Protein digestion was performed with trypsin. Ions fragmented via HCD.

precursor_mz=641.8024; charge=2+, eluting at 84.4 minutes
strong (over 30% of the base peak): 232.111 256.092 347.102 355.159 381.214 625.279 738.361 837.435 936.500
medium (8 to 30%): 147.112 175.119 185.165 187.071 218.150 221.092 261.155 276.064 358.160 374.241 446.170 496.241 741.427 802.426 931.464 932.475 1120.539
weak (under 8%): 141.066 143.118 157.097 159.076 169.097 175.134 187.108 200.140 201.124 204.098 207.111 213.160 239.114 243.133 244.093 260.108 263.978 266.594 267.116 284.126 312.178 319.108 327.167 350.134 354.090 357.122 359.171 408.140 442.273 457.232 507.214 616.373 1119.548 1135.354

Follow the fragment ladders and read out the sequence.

For the precursor at m/z 641.8024 in charge state 2+, the neutral mass is 1281.590 Da.

Stepping through the y ions from the C-terminus, beginning from water plus a proton (19.018):
y1 147.112: +128.094 = K
y2 218.150: +71.038 = A
y3 381.214: +163.064 = Y
y4 496.241: +115.027 = D
y5 625.279: +129.038 = E
y6 738.361: +113.082 = L/I
y7 837.435: +99.074 = V
y8 936.500: +99.065 = V
Mass difference, last y ion to MH+: 346.10 = a gap (could be C(+57.02) + W, in either order)

For the b series, read from the N-terminus and start from a proton (1.007):
b ion 187.071: +186.064 = a gap (could be W, or A + D, or E + G, in either order)
b ion 347.102: +160.031 = C(+57.02)
b ion 446.170: +99.068 = V

Partial sequence: <186.064>C[Carbamidomethyl]VVLEDYAK. I and L are not distinguished.

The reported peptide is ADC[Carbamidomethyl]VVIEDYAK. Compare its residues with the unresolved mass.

186.064: AD, 186.064 by calculation
Whole peptide: calculated 1281.591 Da, measured 1281.590.

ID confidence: firm
Peak annotations:
837.44 → y7
738.36 → y6
347.10 → b3
625.28 → y5
232.11 → C[Carbamidomethyl]V-CO internal
381.21 → y3
936.50 → y8
496.24 → y4
187.07 → b2
147.11 → y1
276.06 → DC[Carbamidomethyl] internal
185.17 → VI-CO internal
358.16 → IED internal
218.15 → y2
446.17 → b4
213.16 → VI internal
319.11 → a3
350.13 → DYA internal
408.14 → EDY internal
243.13 → IE internal
260.11 → C[Carbamidomethyl]V internal
201.12 → y2-NH3
200.14 → y2-H2O
159.08 → a2
457.23 → VIED internal